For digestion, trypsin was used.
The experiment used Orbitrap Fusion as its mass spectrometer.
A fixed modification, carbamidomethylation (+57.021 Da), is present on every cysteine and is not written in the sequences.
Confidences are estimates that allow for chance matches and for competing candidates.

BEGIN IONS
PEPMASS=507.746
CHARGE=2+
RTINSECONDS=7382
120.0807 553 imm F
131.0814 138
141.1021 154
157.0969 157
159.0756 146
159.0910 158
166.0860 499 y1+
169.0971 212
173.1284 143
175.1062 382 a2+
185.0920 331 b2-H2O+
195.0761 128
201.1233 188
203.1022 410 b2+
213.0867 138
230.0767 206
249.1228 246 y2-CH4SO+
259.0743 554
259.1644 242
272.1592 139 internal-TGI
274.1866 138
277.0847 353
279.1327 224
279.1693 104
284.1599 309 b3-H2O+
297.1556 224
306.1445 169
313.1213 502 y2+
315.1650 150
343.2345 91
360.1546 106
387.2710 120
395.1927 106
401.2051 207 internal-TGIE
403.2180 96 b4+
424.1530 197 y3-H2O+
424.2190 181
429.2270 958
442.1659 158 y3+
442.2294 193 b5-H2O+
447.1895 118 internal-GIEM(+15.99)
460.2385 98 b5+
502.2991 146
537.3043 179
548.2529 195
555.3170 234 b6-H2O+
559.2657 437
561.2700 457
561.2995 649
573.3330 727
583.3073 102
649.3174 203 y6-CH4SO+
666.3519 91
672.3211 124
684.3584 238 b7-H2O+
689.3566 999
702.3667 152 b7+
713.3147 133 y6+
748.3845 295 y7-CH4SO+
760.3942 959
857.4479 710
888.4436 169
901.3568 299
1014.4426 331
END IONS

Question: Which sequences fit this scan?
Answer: TTVTGIEM(+15.99)F, 99%

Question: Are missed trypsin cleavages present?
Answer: Missed sites: 0.